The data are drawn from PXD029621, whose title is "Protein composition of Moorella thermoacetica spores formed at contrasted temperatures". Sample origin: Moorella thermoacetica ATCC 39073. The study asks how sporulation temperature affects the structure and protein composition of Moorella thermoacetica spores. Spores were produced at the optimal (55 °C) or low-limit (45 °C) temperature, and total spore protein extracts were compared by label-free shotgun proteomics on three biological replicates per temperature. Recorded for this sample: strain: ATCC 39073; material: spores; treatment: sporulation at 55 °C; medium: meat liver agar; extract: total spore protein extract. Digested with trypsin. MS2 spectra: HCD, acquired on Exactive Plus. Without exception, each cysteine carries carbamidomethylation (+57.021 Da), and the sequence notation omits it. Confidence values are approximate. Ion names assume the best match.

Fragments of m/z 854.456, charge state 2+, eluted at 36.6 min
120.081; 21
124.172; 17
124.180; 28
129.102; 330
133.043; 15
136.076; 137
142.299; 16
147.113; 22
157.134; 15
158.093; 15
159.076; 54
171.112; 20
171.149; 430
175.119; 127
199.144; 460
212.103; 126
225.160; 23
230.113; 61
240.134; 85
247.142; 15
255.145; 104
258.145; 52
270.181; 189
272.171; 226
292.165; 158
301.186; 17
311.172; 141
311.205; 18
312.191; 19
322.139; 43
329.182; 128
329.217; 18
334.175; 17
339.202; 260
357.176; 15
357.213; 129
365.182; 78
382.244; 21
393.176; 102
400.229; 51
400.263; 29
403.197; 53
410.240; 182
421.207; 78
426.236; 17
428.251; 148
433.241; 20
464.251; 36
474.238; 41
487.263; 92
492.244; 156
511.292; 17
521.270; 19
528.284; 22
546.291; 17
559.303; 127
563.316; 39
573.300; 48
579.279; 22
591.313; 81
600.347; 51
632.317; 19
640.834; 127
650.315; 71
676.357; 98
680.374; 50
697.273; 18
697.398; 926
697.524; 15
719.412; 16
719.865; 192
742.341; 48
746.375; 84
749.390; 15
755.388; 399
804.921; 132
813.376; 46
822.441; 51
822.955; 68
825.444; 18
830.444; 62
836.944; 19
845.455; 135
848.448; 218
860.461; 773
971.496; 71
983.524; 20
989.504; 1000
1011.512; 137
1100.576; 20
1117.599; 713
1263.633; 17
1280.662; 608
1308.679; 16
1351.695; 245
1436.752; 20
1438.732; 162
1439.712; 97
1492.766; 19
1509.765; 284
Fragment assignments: 175.119 is y1 +R | 272.171 is y2 +P | 400.229 is y3 +Q | 487.263 is y4 +S | 600.347 is y5 +L | 697.398 is y6 +P | 860.461 is y7 +Y | 989.504 is y8 +E | 1117.599 is y9 +K | 559.303 is y9++ | 1280.662 is y10 +Y | 640.834 is y10++ | 1351.695 is y11 +A | 676.357 is y11++ | 1438.732 is y12 +S | 719.865 is y12++ | 1509.765 is y13 +A | 755.388 is y13++ | 804.921 is y14++ +V | 199.144 is b2 +VV | 270.181 is b3 +A | 357.213 is b4 +S | 428.251 is b5 +A | 591.313 is b6 +Y | 719.412 is b7 +K | 848.448 is b8 +E | 1011.512 is b9 +Y | 1308.679 is b12 +PLS | 1436.752 is b13 +Q | 158.093 is y1-NH3 | 255.145 is y2-NH3 | 680.374 is y6-NH3 | 971.496 is y8-H2O | 1100.576 is y9-NH3 | 1263.633 is y10-NH3 | 632.317 is y10-NH3++ | 746.375 is y13-H2O++ | 339.202 is b4-H2O | 410.240 is b5-H2O | 573.300 is b6-H2O | 830.444 is b8-H2O | 171.149 is a2 | 329.217 is a4 | 563.316 is a6 | 983.524 is a9 | 845.455 is prec-H2O++ | 159.076 is int. AS | 171.112 is int. VA | 212.103 is int. ASA-H2O | 230.113 is int. ASA | 240.134 is int. KE-H2O | 258.145 is int. KE | 292.165 is int. YK | 311.172 is int. LSQ-H2O | 322.139 is int. SAY | 329.182 is int. LSQ | 393.176 is int. ASAY | 403.197 is int. YKE-H2O | 421.207 is int. YKE | 426.236 is int. PLSQ | 492.244 is int. AYKE | 136.076 is immonium Y
Hits: {"VVASAYKEYPLSQPR": 0.99}
Mods: none
Chemical formula: C78H122N20O23
Theoretical neutral mass: 1706.8992 Da
Intensity explained: 88%
Bonds covered: 14 of 14
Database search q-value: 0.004
Order taken from the database: none